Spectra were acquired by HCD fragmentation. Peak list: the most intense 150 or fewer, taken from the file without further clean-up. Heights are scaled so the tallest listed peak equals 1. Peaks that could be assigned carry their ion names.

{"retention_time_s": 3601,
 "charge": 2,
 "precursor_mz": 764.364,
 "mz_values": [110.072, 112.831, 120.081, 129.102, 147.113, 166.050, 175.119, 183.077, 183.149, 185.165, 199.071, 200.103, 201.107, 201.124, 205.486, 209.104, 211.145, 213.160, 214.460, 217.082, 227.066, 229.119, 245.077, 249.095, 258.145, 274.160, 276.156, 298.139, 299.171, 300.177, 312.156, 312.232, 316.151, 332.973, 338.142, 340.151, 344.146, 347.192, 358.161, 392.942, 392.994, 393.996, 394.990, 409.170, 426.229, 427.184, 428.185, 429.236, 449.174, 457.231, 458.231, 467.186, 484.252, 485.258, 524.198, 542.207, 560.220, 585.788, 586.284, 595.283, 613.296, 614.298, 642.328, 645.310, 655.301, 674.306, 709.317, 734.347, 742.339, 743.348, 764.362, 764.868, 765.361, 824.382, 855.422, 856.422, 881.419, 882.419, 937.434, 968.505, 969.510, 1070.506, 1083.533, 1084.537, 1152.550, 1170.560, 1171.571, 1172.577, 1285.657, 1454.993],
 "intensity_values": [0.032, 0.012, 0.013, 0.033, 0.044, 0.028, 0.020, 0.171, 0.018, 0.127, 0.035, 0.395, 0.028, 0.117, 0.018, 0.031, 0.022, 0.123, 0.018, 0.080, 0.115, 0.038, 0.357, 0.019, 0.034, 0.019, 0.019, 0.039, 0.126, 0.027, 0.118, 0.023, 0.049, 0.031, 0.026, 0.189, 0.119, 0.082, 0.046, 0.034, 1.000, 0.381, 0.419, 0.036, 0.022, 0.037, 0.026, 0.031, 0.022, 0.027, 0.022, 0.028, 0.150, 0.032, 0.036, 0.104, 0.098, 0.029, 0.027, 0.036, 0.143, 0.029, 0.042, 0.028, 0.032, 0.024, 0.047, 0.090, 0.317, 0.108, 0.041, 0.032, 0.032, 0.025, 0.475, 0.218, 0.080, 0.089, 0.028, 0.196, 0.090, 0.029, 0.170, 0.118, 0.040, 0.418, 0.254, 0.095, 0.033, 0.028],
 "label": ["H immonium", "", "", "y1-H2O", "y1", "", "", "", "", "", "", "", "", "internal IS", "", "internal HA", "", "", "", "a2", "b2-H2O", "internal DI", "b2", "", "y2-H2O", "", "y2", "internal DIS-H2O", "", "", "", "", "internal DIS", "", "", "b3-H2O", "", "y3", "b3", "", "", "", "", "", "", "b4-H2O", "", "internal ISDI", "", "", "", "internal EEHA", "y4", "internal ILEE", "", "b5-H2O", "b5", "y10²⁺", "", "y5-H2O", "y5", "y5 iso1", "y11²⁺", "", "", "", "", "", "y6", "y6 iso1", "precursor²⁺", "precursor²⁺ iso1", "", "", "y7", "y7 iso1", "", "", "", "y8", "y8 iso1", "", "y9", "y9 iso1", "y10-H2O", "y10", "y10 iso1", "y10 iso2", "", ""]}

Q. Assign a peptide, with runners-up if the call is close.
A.
* EDISDILEEHAEK, confident

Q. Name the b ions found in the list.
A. b2, b3 and b5.

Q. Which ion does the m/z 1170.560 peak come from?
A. That's y10 at m/z 1170.560, in other words the last 10 residues (SDILEEHAEK), charge 1+.